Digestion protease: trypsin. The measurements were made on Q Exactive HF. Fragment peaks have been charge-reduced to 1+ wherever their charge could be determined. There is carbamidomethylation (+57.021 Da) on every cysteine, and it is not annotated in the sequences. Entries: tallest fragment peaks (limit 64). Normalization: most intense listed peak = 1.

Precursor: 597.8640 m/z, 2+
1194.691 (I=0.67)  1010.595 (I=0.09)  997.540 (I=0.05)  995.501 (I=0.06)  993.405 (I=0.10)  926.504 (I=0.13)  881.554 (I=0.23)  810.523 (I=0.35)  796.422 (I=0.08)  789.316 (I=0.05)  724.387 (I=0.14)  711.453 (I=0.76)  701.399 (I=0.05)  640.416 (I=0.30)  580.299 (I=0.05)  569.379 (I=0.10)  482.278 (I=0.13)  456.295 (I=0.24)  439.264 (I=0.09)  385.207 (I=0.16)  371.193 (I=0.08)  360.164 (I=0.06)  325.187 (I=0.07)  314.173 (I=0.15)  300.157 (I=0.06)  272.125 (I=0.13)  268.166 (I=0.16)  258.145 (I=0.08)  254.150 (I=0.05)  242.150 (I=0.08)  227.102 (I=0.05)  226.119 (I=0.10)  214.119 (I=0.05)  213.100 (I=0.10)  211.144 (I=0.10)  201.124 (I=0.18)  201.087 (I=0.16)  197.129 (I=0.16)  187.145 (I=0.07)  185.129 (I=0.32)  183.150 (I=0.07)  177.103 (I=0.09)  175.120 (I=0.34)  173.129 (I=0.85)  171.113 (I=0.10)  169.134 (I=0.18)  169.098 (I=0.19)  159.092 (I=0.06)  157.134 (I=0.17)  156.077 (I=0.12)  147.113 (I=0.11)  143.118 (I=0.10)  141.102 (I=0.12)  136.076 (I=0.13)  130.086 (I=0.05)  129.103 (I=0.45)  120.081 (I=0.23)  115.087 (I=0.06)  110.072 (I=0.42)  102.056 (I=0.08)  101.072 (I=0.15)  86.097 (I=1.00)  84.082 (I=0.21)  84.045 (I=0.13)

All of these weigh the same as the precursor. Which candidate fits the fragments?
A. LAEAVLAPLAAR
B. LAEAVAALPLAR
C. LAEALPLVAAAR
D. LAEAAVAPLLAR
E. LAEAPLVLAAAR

The answer is B. b and y ions with a match: 8 for A, 11 for B, 7 for C, 9 for D and 7 for E.

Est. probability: 0.99
Ions assigned:
175.120: y1
456.295: y4
569.379: y5
640.416: y6
711.453: y7
810.523: y8
881.554: y9
1010.595: y10
185.129: b2
314.173: b3
385.207: b4
439.264: y4-NH3
157.134: a2
242.150: internal-AVA
272.125: internal-AEA
300.157: internal-EAV
371.193: internal-AEAV
84.045: Imm-E-H2O
86.097: Imm-L/I
102.056: Imm-E